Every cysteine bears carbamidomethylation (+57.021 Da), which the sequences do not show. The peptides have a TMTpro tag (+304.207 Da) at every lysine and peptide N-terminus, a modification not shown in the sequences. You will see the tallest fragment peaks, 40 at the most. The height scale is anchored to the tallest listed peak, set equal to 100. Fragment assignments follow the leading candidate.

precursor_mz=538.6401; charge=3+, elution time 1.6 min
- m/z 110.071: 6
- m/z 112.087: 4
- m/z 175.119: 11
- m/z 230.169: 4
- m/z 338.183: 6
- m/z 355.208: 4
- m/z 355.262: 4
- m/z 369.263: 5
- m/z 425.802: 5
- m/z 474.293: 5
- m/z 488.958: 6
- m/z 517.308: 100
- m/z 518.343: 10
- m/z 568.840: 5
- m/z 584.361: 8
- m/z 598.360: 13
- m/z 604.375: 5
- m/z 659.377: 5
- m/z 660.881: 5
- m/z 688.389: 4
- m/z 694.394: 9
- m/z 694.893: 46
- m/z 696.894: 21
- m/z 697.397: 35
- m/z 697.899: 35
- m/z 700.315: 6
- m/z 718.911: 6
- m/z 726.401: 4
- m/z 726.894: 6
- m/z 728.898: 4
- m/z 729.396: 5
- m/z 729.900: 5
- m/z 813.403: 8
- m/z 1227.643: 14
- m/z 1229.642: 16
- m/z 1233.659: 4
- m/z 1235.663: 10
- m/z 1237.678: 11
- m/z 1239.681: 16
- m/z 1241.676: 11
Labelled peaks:
175.119: y1
369.263: b1 2+
425.802: b2 2+
518.343: b4 2+
598.360: b5 2+
355.208: y3-CH4SO
700.315: y6-CH4SO
813.403: y7-CH4SO
517.308: precursor-CH4SO 3+
112.087: Imm-R-NH3
Top hit: KIGQCPM[+15.9949]R (probable, 90%)
Mods: oxidation on M7; Chemical formula: C56[13C]14H122N16[15N]4O18S2; Monoisotopic mass: 1612.9038 Da; Precursor mass error: -3.3 ppm; Matched intensity: 34%; Backbone bonds with an ion: 5 of 7; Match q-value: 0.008; Protein match: Lambda-crystallin homolog (CRYL1, Q9Y2S2); Location: 178-185

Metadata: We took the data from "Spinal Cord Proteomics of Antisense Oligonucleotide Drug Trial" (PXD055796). The biological source of the sample is Homo sapiens. Post-mortem spinal cord tissue from C9orf72 ALS patients treated with the antisense oligonucleotide BIIB078, untreated C9orf72 ALS cases and controls was profiled by global proteomics to assess target engagement and proteome changes. Samples were TMT-multiplexed in two batches, each fractionated offline by high-pH reversed-phase chromatography. Experimental condition: run type: fraction series; material: spinal cord tissue; extract: high-pH reversed-phase peptide fraction; fraction: 23. enzyme=trypsin. Peptides were fragmented with HCD and the spectra were recorded on Orbitrap Astral.